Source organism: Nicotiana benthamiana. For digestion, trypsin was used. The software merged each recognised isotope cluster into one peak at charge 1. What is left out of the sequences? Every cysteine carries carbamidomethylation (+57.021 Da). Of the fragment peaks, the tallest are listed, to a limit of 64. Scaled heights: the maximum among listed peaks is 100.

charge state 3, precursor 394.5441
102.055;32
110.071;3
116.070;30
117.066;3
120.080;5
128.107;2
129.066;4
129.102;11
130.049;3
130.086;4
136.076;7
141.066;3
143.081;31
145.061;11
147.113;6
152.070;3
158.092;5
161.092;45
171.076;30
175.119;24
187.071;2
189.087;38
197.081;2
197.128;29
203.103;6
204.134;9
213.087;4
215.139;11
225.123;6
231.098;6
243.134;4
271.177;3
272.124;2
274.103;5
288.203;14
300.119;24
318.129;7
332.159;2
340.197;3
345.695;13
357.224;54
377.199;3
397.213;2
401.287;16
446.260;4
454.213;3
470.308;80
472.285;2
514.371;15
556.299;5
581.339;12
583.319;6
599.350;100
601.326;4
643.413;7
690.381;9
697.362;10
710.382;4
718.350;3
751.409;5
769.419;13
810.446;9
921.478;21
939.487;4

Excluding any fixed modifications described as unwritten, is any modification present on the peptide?
No reportable modification.

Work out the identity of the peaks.
147.113 = y1; 204.134 = y2; 446.260 = y4; 583.319 = y5; 697.362 = y6; 810.446 = y7; 939.487 = y8; 243.134 = b2; 129.102 = y1-H2O; 130.086 = y1-NH3; 397.213 = y7-NH3++; 921.478 = y8-H2O; 225.123 = b2-H2O; 718.350 = b6-H2O; 102.055 = a1; 215.139 = a2; 110.071 = imm. H

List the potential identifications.
ELELNHLEGK (secure)